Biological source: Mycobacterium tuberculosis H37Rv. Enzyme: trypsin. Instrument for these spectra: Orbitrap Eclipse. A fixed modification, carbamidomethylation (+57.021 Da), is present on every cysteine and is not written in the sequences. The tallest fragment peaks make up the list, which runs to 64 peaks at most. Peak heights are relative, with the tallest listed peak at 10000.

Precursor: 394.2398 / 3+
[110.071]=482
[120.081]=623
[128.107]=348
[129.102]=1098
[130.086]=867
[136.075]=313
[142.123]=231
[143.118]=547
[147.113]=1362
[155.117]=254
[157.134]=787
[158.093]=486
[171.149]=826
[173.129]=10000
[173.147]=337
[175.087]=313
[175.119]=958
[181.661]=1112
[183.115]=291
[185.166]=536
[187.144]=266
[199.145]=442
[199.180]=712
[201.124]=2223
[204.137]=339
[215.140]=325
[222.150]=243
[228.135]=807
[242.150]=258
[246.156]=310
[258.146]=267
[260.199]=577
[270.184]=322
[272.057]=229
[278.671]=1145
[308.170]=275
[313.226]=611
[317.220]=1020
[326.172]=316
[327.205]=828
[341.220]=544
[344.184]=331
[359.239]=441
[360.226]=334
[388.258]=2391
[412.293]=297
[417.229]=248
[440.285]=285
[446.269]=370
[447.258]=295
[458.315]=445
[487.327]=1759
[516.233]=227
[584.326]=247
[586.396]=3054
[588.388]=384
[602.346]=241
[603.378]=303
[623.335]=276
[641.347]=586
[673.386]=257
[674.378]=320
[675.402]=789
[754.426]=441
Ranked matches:
1. ITVLLGHSGVGK (high)
Modified residues: none | Molecular formula: C53H93N15O15 | Monoisotopic mass: 1179.6976 Da | Precursor error: +0.0 ppm | Intensity explained: 14% | Backbone bonds with an ion: 8 of 11 | Protein match: Ribosome small subunit-dependent GTPase A (Rv3228, O05873) | Protein positions: 199-210 | Taxon: Mycobacterium tuberculosis | Precursor neutral mass: 1179.698 Da
What each peak is: y1 at 147.113, y2 at 204.137, y4 at 360.226, y5 at 447.258, y6 at 584.326, y7 at 641.347, y8 at 754.426, b2 at 215.140, y1-18 at 129.102, y1-17 at 130.086, y7-18 at 623.335, a2 at 187.144, H immonium at 110.071
Probably co-isolated: SLVVAGIK, charge 2, m/z 393.76; its peaks: b2 at 201.124, y2 at 260.199, y3 at 317.220, y4 at 388.258, y5 at 487.327, y6 at 586.396